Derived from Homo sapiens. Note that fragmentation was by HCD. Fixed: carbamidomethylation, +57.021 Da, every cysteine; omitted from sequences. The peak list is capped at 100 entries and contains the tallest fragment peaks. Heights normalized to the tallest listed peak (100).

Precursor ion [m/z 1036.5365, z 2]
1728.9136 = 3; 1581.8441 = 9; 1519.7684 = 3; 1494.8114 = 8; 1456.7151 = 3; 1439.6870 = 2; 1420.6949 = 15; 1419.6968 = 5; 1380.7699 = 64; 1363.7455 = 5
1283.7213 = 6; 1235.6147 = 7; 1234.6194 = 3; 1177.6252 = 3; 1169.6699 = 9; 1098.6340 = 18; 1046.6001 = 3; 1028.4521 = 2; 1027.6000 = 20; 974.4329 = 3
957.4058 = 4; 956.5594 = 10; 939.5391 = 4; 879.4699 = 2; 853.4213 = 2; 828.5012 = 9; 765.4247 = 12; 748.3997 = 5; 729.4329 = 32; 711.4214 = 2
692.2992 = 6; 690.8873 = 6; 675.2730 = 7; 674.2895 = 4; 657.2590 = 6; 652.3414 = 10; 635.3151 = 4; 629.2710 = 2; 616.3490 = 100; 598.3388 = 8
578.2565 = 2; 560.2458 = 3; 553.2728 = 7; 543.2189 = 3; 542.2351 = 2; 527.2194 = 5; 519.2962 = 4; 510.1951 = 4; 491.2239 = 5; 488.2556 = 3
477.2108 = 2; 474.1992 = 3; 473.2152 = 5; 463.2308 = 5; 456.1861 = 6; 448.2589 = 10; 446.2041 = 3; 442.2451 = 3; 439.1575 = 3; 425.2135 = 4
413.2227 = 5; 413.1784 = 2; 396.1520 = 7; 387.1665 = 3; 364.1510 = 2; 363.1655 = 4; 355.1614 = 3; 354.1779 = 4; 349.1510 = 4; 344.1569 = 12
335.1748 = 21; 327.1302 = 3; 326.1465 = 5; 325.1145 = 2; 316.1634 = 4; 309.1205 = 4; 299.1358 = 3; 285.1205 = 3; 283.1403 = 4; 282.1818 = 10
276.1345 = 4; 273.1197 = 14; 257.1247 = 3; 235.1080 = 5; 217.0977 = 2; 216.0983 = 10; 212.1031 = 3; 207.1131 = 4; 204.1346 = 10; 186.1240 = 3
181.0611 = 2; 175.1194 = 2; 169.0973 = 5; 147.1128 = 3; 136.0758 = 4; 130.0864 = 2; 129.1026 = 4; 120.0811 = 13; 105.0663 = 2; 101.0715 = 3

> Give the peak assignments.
{"101.0715": "imm. Q", "120.0811": "imm. F", "129.1026": "y(1)-H2O", "130.0864": "y(1)-NH3", "147.1128": "y(1)", "169.0973": "int PA", "186.1240": "y(2)-H2O", "204.1346": "y(2)", "207.1131": "int FS-CO", "212.1031": "int NP", "216.0983": "b(2)", "217.0977": "int FS-H2O", "235.1080": "int FS", "257.1247": "int QGA", "273.1197": "b(3)", "276.1345": "int GAF", "282.1818": "int LPA", "283.1403": "int PNA", "299.1358": "int SNP", "316.1634": "a(4)", "326.1465": "b(4)-H2O", "327.1302": "b(4)-NH3", "335.1748": "y(3)", "344.1569": "b(4)", "349.1510": "int FSN", "354.1779": "int PNAA", "363.1655": "int GAFS", "413.1784": "int SNPN", "413.2227": "int PALM", "425.2135": "int PNAAA", "446.2041": "int FSNP", "448.2589": "y(4)", "463.2308": "a(5)", "473.2152": "b(5)-H2O", "474.1992": "b(5)-NH3", "491.2239": "b(5)", "519.2962": "y(5)", "553.2728": "int PNAAAQ", "560.2458": "b(6)-H2O", "578.2565": "b(6)", "616.3490": "y(6)", "674.2895": "b(7)-H2O", "675.2730": "b(7)-NH3", "690.8873": "y(14)++", "692.2992": "b(7)", "729.4329": "y(7)", "828.5012": "y(8)", "939.5391": "y(9)-NH3", "956.5594": "y(9)", "957.4058": "b(10)-NH3", "974.4329": "b(10)", "1027.6000": "y(10)", "1028.4521": "b(11)-NH3", "1098.6340": "y(11)", "1169.6699": "y(12)", "1283.7213": "y(13)", "1363.7455": "y(14)-NH3", "1380.7699": "y(14)", "1439.6870": "b(15)-NH3", "1456.7151": "b(15)", "1494.8114": "y(15)", "1581.8441": "y(16)", "1728.9136": "y(17)"}

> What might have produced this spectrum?
1. SQGAFSNPNAAAQVLPALMGK | very strong

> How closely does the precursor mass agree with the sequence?
Calculated m/z: 1036.5333; error: +3.1 ppm.

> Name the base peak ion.
m/z 616.3490 is assigned as y(6), that is, the last 6 residues (PALMGK), charge 1+.